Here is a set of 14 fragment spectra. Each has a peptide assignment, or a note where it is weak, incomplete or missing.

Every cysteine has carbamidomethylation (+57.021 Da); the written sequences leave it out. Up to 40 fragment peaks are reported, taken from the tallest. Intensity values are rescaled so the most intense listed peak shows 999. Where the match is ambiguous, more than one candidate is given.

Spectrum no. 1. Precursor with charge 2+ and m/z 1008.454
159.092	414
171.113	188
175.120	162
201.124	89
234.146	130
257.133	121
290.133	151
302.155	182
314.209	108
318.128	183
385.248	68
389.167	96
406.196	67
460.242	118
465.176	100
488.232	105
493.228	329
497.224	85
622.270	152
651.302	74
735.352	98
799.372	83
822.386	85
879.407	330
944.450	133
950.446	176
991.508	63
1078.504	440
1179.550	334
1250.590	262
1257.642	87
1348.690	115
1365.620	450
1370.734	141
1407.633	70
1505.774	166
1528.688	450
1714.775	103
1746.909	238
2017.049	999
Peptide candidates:
1. VAMWYDATAGAGSLESGDSK (confidence 0.99)
Chemical formula: C86H130N22O32S
Share of listed intensity explained: 66%
Cleavages seen: 15 of 19
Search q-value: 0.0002
Protein's organism: Streptomyces rimosus
Neutral mass: 2014.893 Da
Peaks accounted for: {"y15": 1365.620, "y16": 1528.688, "y12": 1078.504, "Imm-W": 159.092, "y13": 1179.550, "y9": 879.407, "y5": 493.228, "y14": 1250.590, "b2": 171.113, "internal MW": 318.128, "b3": 302.155, "y10": 950.446, "y6": 622.270, "internal MW-CO": 290.133, "y2": 234.146, "a4": 460.242, "b4": 488.232, "y17": 1714.775, "internal WYD": 465.176, "y7": 735.352, "y4-NH3": 389.167, "internal SL": 201.124, "y8": 822.386, "b5": 651.302, "y4": 406.196}

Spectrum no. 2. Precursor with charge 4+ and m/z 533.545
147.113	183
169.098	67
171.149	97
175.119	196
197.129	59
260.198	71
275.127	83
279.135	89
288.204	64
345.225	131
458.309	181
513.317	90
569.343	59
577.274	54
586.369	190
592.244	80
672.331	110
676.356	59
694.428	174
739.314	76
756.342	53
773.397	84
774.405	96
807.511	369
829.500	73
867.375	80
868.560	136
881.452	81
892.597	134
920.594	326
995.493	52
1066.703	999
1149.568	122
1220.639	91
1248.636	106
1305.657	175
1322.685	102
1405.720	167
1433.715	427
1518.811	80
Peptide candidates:
1. LLVGKPGLDGHSNGAEQIAVR (confidence 0.60)
Neutral mass: 2130.151 Da
Peaks accounted for: {"y1": 175.119, "y5": 586.369, "y4": 458.309, "y3": 345.225, "y5-NH3": 569.343}

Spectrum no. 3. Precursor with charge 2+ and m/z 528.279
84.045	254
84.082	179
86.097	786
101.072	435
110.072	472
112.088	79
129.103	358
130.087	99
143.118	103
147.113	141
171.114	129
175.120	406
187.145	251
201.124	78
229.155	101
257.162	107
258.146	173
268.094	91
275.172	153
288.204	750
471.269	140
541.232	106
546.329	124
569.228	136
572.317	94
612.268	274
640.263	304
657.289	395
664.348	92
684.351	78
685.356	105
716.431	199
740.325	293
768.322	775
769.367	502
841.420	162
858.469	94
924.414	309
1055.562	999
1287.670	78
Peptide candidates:
1. TLGPDTPAGAR (confidence 0.90)
Chemical formula: C44H74N14O16
Share of listed intensity explained: 18%
Cleavages seen: 4 of 10
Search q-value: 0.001
Protein's organism: Streptomyces rimosus
Neutral mass: 1054.543 Da
Peaks accounted for: {"Imm-L/I": 86.097, "y1": 175.120, "a2": 187.145, "y9": 841.420, "y5": 471.269, "y6": 572.317, "Imm-R-NH3": 112.088}

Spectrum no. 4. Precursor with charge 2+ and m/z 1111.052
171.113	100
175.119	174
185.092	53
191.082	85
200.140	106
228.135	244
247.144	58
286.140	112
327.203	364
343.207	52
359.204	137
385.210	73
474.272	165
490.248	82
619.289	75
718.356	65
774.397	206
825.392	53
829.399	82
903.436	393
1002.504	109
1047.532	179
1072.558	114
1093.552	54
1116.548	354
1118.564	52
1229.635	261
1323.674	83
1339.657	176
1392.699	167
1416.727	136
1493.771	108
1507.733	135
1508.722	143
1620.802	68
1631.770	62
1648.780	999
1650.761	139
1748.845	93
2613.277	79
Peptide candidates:
1. NIVFVPSYNDQGLPMSQVGR (confidence 0.90)
Chemical formula: C98H153N27O30S
Share of listed intensity explained: 38%
Cleavages seen: 7 of 19
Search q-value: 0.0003
Protein's organism: Streptomyces rimosus
Neutral mass: 2220.089 Da
Peaks accounted for: {"y15": 1648.780, "b3": 327.203, "b2": 228.135, "y7": 774.397, "y1": 175.119, "b4": 474.272, "y10": 1072.558, "a2": 200.140}

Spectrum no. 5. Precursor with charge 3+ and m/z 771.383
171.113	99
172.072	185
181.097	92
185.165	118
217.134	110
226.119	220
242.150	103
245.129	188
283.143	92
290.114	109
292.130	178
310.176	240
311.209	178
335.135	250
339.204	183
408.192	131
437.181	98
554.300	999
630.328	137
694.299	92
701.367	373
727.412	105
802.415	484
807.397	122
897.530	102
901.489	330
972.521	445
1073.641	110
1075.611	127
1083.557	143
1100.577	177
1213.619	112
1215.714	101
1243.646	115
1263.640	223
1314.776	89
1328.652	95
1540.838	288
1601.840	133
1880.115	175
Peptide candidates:
1. GNYFTQPAGIYQAVTFPFYK (confidence 0.99)
Chemical formula: C113H154N24O29
Share of listed intensity explained: 70%
Cleavages seen: 11 of 19
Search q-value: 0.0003
Protein's organism: Streptomyces rimosus
Neutral mass: 2311.127 Da
Peaks accounted for: {"y4": 554.300, "y6": 802.415, "y8": 972.521, "y5": 701.367, "y7": 901.489, "b3": 335.135, "y2": 310.176, "y10": 1263.640, "internal QP": 226.119, "internal FP": 245.129, "b2": 172.072, "internal PAGI": 339.204, "internal YQ": 292.130, "y9": 1100.577, "y9-NH3": 1083.557, "internal PAGIYQ": 630.328, "y14": 1601.840, "internal PFY": 408.192, "internal FP-CO": 217.134, "internal AGI": 242.150, "internal GI": 171.113}

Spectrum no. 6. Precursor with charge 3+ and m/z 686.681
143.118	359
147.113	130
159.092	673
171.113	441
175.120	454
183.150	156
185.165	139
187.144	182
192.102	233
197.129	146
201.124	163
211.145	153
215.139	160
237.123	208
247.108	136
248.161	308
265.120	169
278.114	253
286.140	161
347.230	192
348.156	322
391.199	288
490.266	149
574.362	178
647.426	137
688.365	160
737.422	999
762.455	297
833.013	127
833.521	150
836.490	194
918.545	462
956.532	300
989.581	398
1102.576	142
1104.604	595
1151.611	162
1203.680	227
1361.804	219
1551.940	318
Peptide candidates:
1. YTTIQNWSNNVYNLVTK (confidence 0.99)
Chemical formula: C93H140N24O29
Share of listed intensity explained: 39%
Cleavages seen: 8 of 16
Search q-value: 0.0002
Protein's organism: Streptomyces rimosus
Neutral mass: 2057.021 Da
Peaks accounted for: {"y6": 737.422, "Imm-W": 159.092, "b3-H2O": 348.156, "y2": 248.161, "internal YNL": 391.199, "a2": 237.123, "y7": 836.490, "y3": 347.230, "y5": 574.362, "b2": 265.120, "y10": 1151.611, "internal VYNL": 490.266, "b2-H2O": 247.108, "y1": 147.113}

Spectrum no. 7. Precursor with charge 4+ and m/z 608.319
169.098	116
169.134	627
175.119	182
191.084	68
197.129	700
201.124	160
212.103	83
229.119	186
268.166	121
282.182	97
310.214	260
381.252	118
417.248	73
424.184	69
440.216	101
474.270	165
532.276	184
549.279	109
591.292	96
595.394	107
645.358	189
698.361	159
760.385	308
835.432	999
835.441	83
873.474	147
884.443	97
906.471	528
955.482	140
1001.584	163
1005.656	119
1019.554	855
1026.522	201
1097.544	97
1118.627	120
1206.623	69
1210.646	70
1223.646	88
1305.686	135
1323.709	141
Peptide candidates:
1. VPVTLRPSAEDGTYALDLDELR (confidence 0.90)
Chemical formula: C106H172N28O37
Share of listed intensity explained: 33%
Cleavages seen: 8 of 21
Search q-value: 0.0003
Protein's organism: Streptomyces rimosus
Neutral mass: 2429.247 Da
Peaks accounted for: {"b2": 197.129, "a2": 169.134, "y6": 760.385, "y5": 645.358, "y4": 532.276, "y1": 175.119, "y7": 873.474, "b13": 1323.709, "b13-H2O": 1305.686, "b17-H2O 2+": 884.443, "y3": 417.248}

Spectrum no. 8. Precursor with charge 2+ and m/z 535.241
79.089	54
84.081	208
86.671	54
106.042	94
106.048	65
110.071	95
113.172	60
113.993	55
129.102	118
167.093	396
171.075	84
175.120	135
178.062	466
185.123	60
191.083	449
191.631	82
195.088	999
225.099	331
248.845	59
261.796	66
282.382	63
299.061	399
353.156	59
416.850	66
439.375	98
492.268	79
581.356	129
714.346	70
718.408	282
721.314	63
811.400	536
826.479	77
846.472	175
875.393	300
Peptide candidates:
1. GHPGPEGSGM(ox)K (confidence 0.60)
Neutral mass: 1068.467 Da
Peaks accounted for: {"b2": 195.088, "y9-CH4SO": 811.400, "a2": 167.093, "y9": 875.393, "Imm-K-NH3": 84.081, "y1-H2O": 129.102, "Imm-H": 110.071, "y8-CH4SO": 714.346, "y7": 721.314}

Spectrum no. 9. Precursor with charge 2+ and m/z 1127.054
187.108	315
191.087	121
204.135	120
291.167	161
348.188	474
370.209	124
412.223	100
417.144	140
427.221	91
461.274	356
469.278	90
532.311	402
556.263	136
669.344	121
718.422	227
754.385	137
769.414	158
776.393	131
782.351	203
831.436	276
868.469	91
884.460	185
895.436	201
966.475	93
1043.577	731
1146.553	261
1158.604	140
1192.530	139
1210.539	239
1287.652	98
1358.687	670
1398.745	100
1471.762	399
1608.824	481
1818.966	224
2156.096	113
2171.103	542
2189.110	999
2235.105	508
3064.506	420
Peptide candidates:
1. ETGM(ox)PIHIAEDPLDSVALGSGK (confidence 0.99)
Chemical formula: C96H157N25O35S
Share of listed intensity explained: 58%
Cleavages seen: 12 of 21
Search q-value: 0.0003
Protein's organism: Streptomyces rimosus
Neutral mass: 2252.093 Da
Peaks accounted for: {"y11": 1043.577, "y14": 1358.687, "y16": 1608.824, "y4": 348.188, "y6": 532.311, "y15": 1471.762, "y5": 461.274, "y2-NH3": 187.108, "b8-CH4SO": 831.436, "b11-CH4SO": 1146.553, "b11": 1210.539, "y18": 1818.966, "b7": 782.351, "b8": 895.436, "y3": 291.167, "y12": 1158.604, "b4-H2O": 417.144, "b11-H2O": 1192.530, "y2": 204.135, "y13": 1287.652, "b9": 966.475}

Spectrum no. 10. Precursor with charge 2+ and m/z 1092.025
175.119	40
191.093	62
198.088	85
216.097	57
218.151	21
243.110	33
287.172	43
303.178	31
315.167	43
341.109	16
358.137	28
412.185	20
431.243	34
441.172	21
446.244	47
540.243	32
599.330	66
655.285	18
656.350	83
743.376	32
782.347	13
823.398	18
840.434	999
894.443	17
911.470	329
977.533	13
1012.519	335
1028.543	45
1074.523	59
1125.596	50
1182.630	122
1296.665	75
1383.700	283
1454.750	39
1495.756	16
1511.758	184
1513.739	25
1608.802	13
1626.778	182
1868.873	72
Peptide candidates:
1. GSAVNQDGASNGLTAPSGPAQQR (confidence 0.99)
Chemical formula: C87H143N31O35
Share of listed intensity explained: 91%
Cleavages seen: 18 of 22
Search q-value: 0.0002
Protein's organism: Streptomyces rimosus
Neutral mass: 2182.035 Da
Peaks accounted for: {"y8": 840.434, "y10": 1012.519, "y9": 911.470, "y14": 1383.700, "y16": 1511.758, "y17": 1626.778, "y12": 1182.630, "b3-H2O": 198.088, "y6": 656.350, "y13": 1296.665, "y19": 1868.873, "y5": 599.330, "b3": 216.097, "y11": 1125.596, "a4": 287.172, "b4": 315.167, "y1": 175.119, "y15": 1454.750, "y3": 431.243, "internal NQ": 243.110, "y7": 743.376, "b6-NH3": 540.243, "y2": 303.178, "internal NQD": 358.137, "b5-NH3": 412.185, "y8-NH3": 823.398, "y9-NH3": 894.443, "b9-H2O": 782.347, "y17-H2O": 1608.802}

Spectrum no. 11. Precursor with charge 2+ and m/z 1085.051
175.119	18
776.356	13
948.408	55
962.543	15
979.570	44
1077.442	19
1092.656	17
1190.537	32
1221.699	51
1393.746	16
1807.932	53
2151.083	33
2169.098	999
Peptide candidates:
1. VFDREEGDELPPGVNQLVR (confidence 0.90)
Chemical formula: C94H149N27O32
Share of listed intensity explained: 98%
Cleavages seen: 6 of 18
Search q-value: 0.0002
Protein's organism: Streptomyces rimosus
Neutral mass: 2168.087 Da
Peaks accounted for: {"parent": 2169.098, "b8": 948.408, "y16": 1807.932, "y11": 1221.699, "y9": 979.570, "b10": 1190.537, "b9": 1077.442, "y1": 175.119, "y10": 1092.656, "y13": 1393.746, "y9-NH3": 962.543, "b6": 776.356}

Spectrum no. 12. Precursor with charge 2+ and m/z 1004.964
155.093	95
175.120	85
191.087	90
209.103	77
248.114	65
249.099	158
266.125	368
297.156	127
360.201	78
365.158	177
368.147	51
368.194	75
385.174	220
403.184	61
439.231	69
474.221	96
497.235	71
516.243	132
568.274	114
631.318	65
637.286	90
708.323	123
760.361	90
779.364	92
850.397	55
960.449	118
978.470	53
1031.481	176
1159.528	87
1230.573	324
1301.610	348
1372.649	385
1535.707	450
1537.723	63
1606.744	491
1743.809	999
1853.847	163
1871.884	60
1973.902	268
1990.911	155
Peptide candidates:
1. HQHAYAAAQAAEEAAEQGR (confidence 0.99)
Chemical formula: C83H125N29O30
Share of listed intensity explained: 79%
Cleavages seen: 14 of 18
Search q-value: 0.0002
Protein's organism: Streptomyces rimosus
Neutral mass: 2007.913 Da
Peaks accounted for: {"y17": 1743.809, "y16": 1606.744, "y15": 1535.707, "y14": 1372.649, "b2": 266.125, "y13": 1301.610, "y12": 1230.573, "b3-H2O": 385.174, "y10": 1031.481, "y18-H2O": 1853.847, "b2-NH3": 249.099, "y10 2+": 516.243, "b6": 708.323, "y9": 960.449, "b4": 474.221, "b7": 779.364, "y7": 760.361, "b5": 637.286, "y11": 1159.528, "y1": 175.120, "y3": 360.201, "internal HA": 209.103, "b2-H2O": 248.114, "y6": 631.318, "b3": 403.184, "y18": 1871.884, "b8": 850.397}

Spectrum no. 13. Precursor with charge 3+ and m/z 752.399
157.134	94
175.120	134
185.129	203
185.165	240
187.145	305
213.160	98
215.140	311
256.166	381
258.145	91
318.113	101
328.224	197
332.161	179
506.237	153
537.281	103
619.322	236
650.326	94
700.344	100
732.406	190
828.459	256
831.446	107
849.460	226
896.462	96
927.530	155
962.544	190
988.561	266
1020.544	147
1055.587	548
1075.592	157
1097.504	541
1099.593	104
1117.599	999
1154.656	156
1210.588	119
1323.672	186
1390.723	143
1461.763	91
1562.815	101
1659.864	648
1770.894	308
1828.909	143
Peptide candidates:
1. TLLVPGDHVLIPNDAYGGTFR (confidence 0.90)
Chemical formula: C103H159N27O30
Share of listed intensity explained: 28%
Cleavages seen: 9 of 20
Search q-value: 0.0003
Protein's organism: Streptomyces rimosus
Neutral mass: 2254.175 Da
Peaks accounted for: {"y10": 1097.504, "b2": 215.140, "a2": 187.145, "internal PGDHVL": 619.322, "b3": 328.224, "y12": 1323.672, "internal PGDHV": 506.237, "y17": 1828.909, "y1": 175.120, "y11": 1210.588, "y5": 537.281, "y6": 700.344}

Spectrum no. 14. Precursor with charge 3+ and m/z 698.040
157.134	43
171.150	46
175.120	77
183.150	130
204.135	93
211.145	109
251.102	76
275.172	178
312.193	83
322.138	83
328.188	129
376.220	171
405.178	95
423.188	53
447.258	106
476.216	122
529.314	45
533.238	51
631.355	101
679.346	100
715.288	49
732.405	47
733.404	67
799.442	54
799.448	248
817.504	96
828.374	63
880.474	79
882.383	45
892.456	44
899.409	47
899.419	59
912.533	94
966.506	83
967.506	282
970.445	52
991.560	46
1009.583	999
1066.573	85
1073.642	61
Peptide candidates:
1. ANEDGVELAALPITPQQVAR (confidence 0.90)
Chemical formula: C90H150N26O31
Share of listed intensity explained: 36%
Cleavages seen: 8 of 19
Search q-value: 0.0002
Protein's organism: Streptomyces rimosus
Neutral mass: 2091.098 Da
Peaks accounted for: {"y9": 1009.583, "y8": 912.533, "internal PIT": 312.193, "y1": 175.120, "b8": 828.374, "y7": 799.442, "b10": 970.445, "b7": 715.288, "b9": 899.409, "y9-H2O": 991.560, "b9-NH3": 882.383}

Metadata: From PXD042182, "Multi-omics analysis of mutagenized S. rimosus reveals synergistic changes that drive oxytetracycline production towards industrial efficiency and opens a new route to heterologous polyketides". Derived from Streptomyces rimosus subsp. rimosus. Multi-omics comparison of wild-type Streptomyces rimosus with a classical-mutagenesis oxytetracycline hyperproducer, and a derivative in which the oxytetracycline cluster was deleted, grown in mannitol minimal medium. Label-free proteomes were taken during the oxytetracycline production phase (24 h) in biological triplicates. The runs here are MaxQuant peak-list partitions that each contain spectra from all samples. Digestion: trypsin. MS/MS acquired on Q Exactive HF. Processing: isotope clusters collapsed and converted to charge 1; other peaks left as measured.